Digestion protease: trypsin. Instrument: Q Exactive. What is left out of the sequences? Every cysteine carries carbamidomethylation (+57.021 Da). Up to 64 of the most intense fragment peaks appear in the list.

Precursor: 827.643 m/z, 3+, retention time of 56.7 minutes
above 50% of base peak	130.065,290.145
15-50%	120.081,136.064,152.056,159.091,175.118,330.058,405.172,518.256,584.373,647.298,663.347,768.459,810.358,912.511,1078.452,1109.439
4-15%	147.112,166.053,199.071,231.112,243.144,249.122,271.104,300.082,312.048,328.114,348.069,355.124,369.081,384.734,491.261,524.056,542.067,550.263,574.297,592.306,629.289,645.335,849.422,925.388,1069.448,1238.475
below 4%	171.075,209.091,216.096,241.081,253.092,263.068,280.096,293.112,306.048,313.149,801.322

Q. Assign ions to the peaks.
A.
175.118: y1 +R
290.145: y2 +D
405.172: y3 +D
518.256: y4 +I
647.298: y5 +E
810.358: y6 +Y
925.388: y7 +D
243.144: b2 +KN
491.261: b4 +TF
592.306: b5 +T
663.347: b6 +A
849.422: b7 +W
629.289: y5-H2O
1109.439: y9-H3PO4
1238.475: y10-H3PO4
574.297: b5-H2O
645.335: b6-H2O
216.096: int NT
231.112: int TF-H2O
249.122: int TF
293.112: int YE
120.081: immonium F
159.091: immonium W

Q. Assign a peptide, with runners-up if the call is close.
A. KNTFTAWS(ph)EEDS(ph)DYEIDDR (0.99)

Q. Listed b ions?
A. b2, b4, b5, b6 and b7.

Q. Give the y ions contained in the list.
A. y1, y2, y3, y4, y5, y6 and y7.

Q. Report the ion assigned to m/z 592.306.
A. The ion b5 accounts for m/z 592.306: the first 5 residues (KNTFT), charge 1+.